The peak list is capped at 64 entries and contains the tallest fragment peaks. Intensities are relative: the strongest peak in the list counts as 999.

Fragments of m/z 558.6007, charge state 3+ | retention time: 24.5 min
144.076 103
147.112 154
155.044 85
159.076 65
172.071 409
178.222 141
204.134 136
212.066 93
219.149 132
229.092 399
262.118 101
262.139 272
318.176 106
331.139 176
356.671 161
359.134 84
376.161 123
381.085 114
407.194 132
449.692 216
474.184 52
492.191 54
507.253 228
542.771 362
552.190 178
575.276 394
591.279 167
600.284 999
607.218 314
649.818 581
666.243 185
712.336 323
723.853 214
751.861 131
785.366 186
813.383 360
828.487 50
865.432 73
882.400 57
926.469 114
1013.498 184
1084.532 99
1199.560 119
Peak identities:
147.11 → y_1
204.13 → y_2
318.18 → y_3
575.28 → y_6
712.34 → y_7
356.67 → y_7++
813.38 → y_8
407.19 → y_8++
926.47 → y_9
1013.50 → y_10
507.25 → y_10++
1084.53 → y_11
542.77 → y_11++
1199.56 → y_12
600.28 → y_12++
649.82 → y_13++
751.86 → y_15++
172.07 → b_2
229.09 → b_3
376.16 → b_4
591.28 → y_12-H2O++
155.04 → b_2-NH3
212.07 → b_3-NH3
359.13 → b_4-NH3
144.08 → a_2
159.08 → internal-AS
262.12 → internal-GGF
Best match: NGGFVDASLTHGAENGK
Match confidence: 0.99
PTMs: none
Chemical formula: C70H108N22O26
Monoisotopic mass: 1672.7805 Da
Precursor error: -0.1 ppm
Explained intensity: 72%
Backbone bonds with an ion: 13 of 16
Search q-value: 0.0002
Measured neutral mass: 1672.780 Da
Order not shown by the fragments: N1-G2, G12-E14

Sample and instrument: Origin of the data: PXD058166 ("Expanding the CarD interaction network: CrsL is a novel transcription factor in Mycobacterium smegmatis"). Sampled organism(s): Mycolicibacterium smegmatis. The sample: material: cells; genotype: wild type (untagged); time: stationary phase (24 h); medium: Middlebrook 7H9 with 0.2% glycerol and 0.05% Tween 80; extract: anti-FLAG immunoprecipitation eluate. The proteins were cleaved with trypsin. Mass spectrometer Orbitrap Fusion Lumos, fragmentation HCD.